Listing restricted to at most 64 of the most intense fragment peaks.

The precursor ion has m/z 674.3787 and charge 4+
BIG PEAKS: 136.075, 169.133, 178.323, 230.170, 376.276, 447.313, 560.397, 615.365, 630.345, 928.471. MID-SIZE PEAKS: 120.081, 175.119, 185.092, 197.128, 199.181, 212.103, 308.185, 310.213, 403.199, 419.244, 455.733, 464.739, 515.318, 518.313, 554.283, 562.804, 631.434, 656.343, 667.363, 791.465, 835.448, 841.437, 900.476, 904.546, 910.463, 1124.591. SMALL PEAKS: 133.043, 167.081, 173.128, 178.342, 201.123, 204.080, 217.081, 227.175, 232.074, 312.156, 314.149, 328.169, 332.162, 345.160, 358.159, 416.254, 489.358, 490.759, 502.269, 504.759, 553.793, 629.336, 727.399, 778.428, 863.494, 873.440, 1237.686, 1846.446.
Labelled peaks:
376.276	y1
447.313	y2
560.397	y3
631.434	y4
791.465	y5
904.546	y6
416.254	b1
515.318	b2
630.345	b3
727.399	b4
841.437	b5
928.471	b6
1124.591	b8
1237.686	b9
910.463	b6-18
900.476	a6
167.081	SP-18 internal
169.133	PV-28 internal
185.092	SP internal
197.128	PV internal
199.181	LL-28 internal
204.080	C(+57.02)A-28 internal
212.103	PN internal
227.175	LL internal
232.074	C(+57.02)A internal
310.213	PVL internal
312.156	VDP internal
345.160	LC(+57.02)A internal
358.159	LED internal
667.363	PVLLED internal
133.043	Imm-C(cam)
230.170	tag ion
Proposed sequence: (+229.16)-WVDPNSPVLLEDPVLC(+57.02)ALAK(+229.16)
Reliability: very high, 99%
Close rivals: none close
PTMs: a TMT 6/10/11-plex tag on the N-terminus, carbamidomethylation on C16 and a TMT 6/10/11-plex tag on K20
Formula: C118[13C]8H202N26[15N]2O34S
Theoretical neutral mass: 2693.4868 Da
Precursor error: -0.4 ppm
Share of listed intensity explained: 61%
Bond coverage: 14 of 19
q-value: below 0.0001
Order not shown by the fragments: P7-V8, L10-V14

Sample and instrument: Derived from Homo sapiens. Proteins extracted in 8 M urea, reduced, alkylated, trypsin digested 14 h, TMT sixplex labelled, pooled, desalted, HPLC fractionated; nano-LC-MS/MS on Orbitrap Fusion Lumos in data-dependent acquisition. Recorded for this sample: material: cultured cells. Proteins were digested with trypsin. Mass spectrometer: Orbitrap Fusion Lumos. Fragmentation method: HCD.